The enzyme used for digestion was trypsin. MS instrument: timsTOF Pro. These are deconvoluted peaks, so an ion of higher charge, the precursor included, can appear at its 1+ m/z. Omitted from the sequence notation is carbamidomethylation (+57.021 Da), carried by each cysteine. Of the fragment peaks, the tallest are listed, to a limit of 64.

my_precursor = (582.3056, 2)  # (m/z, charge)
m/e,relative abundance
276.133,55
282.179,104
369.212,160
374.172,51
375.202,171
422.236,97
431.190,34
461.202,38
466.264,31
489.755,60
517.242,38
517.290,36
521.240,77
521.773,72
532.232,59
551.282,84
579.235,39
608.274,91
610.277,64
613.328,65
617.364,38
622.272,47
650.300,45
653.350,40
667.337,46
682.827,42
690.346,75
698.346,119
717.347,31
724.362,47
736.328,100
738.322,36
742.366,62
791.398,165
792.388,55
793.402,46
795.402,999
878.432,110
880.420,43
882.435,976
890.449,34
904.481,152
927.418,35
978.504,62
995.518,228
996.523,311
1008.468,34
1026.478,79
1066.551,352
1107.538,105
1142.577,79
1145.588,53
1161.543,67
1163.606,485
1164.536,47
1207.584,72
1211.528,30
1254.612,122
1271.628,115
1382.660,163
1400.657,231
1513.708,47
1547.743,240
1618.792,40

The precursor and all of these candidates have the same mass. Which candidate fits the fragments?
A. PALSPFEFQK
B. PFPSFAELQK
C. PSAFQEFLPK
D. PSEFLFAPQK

The answer is A. Matching the b and y ions to the spectrum gives 12 for A, 2 for B, 1 for C and 3 for D.

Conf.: very strong, 99%
Peak annotations: 276.133 [internal FQ] | 282.179 [b3] | 369.212 [b4] | 374.172 [internal PFE] | 422.236 [y3] | 461.202 [internal SPFE] | 466.264 [b5] | 489.755 [y8-NH3 2+] | 521.240 [internal PFEF] | 551.282 [y4] | 613.328 [b6] | 698.346 [y5] | 724.362 [b7-H2O] | 742.366 [b7] | 795.402 [y6] | 882.435 [y7] | 978.504 [y8-NH3] | 995.518 [y8] | 1066.551 [y9] | 1163.606 [prec]